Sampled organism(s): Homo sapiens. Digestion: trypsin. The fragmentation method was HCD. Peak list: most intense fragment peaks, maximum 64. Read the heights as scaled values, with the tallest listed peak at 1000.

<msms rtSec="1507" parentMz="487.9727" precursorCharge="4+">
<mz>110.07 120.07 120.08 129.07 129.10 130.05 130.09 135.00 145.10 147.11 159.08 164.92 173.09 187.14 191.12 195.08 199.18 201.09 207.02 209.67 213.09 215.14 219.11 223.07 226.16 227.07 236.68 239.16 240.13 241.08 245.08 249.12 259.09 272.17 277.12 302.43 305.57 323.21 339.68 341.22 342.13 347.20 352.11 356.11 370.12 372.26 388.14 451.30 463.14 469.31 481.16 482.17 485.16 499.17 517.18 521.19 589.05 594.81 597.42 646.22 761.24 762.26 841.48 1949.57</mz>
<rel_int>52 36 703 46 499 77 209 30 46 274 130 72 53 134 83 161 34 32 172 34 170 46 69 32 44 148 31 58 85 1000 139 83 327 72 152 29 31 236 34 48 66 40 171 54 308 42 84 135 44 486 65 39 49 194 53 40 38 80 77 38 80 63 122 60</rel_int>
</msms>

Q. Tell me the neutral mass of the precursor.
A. The value is 1947.862 Da, the product of (m/z − 1.00728) and 4.

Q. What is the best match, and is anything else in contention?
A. EEEEEDAFEDEKPPKK
Match confidence: 0.99
Next best: n/a

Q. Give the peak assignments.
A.
| m/z | ion |
|---|---|
| 147.11 | y1 |
| 372.26 | y3 |
| 469.31 | y4 |
| 597.42 | y5 |
| 841.48 | y7 |
| 594.81 | y10++ |
| 259.09 | b2 |
| 388.14 | b3 |
| 517.18 | b4 |
| 646.22 | b5 |
| 761.24 | b6 |
| 129.10 | y1-H2O |
| 130.09 | y1-NH3 |
| 451.30 | y4-H2O |
| 241.08 | b2-H2O |
| 370.12 | b3-H2O |
| 499.17 | b4-H2O |
| 191.12 | int. AF-CO |
| 219.11 | int. AF |
| 226.16 | int. KP |
| 227.07 | int. ED-H2O |
| 245.08 | int. ED |
| 249.12 | int. FE-CO |
| 277.12 | int. FE |
| 323.21 | int. KPP |
| 521.19 | int. FEDE |
| 120.08 | imm. F |

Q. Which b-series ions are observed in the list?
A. b2, b3, b4, b5 and b6.

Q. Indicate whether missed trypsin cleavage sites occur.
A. 1 missed, following K15.

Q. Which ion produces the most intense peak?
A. Identity of m/z 241.08: b2-H2O - the first 2 residues (EE), charge 1+ after loss of water.